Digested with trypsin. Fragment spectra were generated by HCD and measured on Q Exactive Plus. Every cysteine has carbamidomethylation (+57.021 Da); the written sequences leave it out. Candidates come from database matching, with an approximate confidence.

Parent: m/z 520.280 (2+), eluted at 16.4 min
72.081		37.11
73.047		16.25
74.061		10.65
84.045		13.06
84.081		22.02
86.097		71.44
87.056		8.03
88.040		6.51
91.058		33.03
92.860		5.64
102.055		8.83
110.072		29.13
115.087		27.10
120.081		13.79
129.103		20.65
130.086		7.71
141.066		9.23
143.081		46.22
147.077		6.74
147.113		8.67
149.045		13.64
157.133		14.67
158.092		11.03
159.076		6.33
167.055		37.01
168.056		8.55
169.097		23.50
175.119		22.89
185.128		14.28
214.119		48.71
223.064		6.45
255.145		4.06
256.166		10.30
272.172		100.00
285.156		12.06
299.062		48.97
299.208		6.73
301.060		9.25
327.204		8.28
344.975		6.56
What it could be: {"AAALAAPSDPR": "98%"}
PTMs: none
Formula: C44H74N14O15
Backbone bonds with an ion: 5 of 10
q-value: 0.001
Order not shown by the fragments: A5-D9
Peak labels: 86.097 immonium L/I; 88.040 immonium D; 115.087 a2; 143.081 b2; 157.133 internal AL-CO; 158.092 y1-NH3; 169.097 internal AP; 175.119 y1; 185.128 internal AL; 214.119 b3; 255.145 y2-NH3; 256.166 internal AAL; 272.172 y2; 299.208 a4; 327.204 b4